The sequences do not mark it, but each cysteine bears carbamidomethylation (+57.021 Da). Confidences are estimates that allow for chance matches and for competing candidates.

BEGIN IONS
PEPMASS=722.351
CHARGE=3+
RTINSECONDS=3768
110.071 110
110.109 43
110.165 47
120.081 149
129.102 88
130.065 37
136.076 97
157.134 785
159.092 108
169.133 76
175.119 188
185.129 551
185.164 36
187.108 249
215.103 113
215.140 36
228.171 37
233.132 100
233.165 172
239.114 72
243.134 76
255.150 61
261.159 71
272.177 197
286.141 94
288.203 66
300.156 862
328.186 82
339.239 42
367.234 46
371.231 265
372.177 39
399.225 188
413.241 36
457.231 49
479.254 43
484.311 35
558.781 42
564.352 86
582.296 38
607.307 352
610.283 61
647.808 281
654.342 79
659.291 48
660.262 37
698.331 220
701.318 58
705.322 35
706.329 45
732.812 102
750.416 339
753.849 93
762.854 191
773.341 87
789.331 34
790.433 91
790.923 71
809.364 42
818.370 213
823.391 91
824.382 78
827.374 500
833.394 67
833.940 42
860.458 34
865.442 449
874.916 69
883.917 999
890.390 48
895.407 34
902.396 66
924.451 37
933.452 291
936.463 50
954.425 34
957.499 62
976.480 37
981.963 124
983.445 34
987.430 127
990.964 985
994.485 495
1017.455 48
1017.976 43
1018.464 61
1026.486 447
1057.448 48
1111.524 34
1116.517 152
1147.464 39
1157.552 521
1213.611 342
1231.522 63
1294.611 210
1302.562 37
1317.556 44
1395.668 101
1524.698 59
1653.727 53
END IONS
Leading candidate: LADVLEETHYEN(+0.98)GEYIIR (prob. 0.99)
Mods: deamidation on N12; Elemental formula: C96H145N23O34; Monoisotopic mass: 2164.0324 Da; Share of listed intensity explained: 71%; Cleavages seen: 15 of 17; Organism: Mus musculus; Observed mass: 2164.031 Da; Stretches of unproven order: G13-E14, Y15-I16
Peak annotations:
mz,ion
110.071,immonium H
136.076,immonium Y
157.134,a2
175.119,y1
185.129,b2
187.108,internal DV-CO
215.103,internal DV
215.140,internal LE-CO
239.114,internal TH
243.134,internal LE
286.141,internal ADV
288.203,y2
300.156,b3
328.186,internal DVL
371.231,a4
372.177,internal LEE
399.225,b4
457.231,internal DVLE
564.352,y4
647.808,y10++
698.331,y11++
750.416,y6
753.849,y12-H2O++
762.854,y12++
818.370,y13-H2O++
827.374,y13++
865.442,y7
874.916,y14-H2O++
883.917,y14++
924.451,y15-H2O++
933.452,y15++
976.480,y8-H2O
981.963,y16-H2O++
990.964,y16++
994.485,y8
1017.976,y17-NH3++
1026.486,y17++
1157.552,y9
1294.611,y10
1395.668,y11
1524.698,y12

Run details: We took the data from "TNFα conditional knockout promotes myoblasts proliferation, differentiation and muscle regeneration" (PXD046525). In terms of species, the sample is from Mus musculus. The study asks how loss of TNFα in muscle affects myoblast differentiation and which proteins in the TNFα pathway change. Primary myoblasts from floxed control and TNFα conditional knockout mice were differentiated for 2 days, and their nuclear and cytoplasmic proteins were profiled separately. Sample details: material: primary myoblasts; genotype: floxed control (Tnf flox); time: 2 days differentiation; extract: cytoplasmic protein fraction. Proteolysis: trypsin. The spectra come from Orbitrap Exploris 480, and fragmentation was by HCD.